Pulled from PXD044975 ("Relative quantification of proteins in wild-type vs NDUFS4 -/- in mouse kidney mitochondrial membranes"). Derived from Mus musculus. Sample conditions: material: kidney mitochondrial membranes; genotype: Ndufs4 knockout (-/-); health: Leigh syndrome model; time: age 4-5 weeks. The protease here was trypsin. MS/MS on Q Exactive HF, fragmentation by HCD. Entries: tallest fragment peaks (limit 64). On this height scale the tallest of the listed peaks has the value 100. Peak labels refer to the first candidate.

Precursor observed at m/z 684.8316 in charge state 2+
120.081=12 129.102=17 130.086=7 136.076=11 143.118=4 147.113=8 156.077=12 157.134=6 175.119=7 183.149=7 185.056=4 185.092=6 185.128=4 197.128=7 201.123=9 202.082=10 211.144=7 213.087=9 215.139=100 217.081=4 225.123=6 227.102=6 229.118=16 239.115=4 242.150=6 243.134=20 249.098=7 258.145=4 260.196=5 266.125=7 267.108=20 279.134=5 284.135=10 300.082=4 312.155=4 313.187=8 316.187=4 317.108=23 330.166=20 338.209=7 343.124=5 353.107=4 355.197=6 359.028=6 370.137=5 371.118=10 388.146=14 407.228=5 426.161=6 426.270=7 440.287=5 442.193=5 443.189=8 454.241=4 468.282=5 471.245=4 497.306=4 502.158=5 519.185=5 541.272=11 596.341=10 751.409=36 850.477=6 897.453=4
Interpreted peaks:
  156.077 y1+ +H
  284.135 y2+ +Q
  454.241 y4+ +GI
  541.272 y5+ +S
  751.409 y7+ +PI
  850.477 y8+ +V
  202.082 b2+ +SN
  317.108 b3+ +D
  388.146 b4+ +A
  519.185 b5+ +M
  266.125 y2-H2O+
  267.108 y2-NH3+
  185.056 b2-NH3+
  300.082 b3-NH3+
  370.137 b4-H2O+
  371.118 b4-NH3+
  502.158 b5-NH3+
  258.145 internal ISG
  355.197 internal PISG
  468.282 internal PISGI
  596.341 internal PISGIQ
First choice: SNDAMVPISGIQH
Match probability: 99%
Mods: none
Theoretical neutral mass: 1367.6503 Da
Error: -1.2 ppm
Intensity explained: 34%
From protein: Low-density lipoprotein receptor-related protein 2 (Lrp2, A2ARV4)
Observed mass: 1367.649 Da
Order not shown by the fragments: S1-N2, P7-I8, G10-I11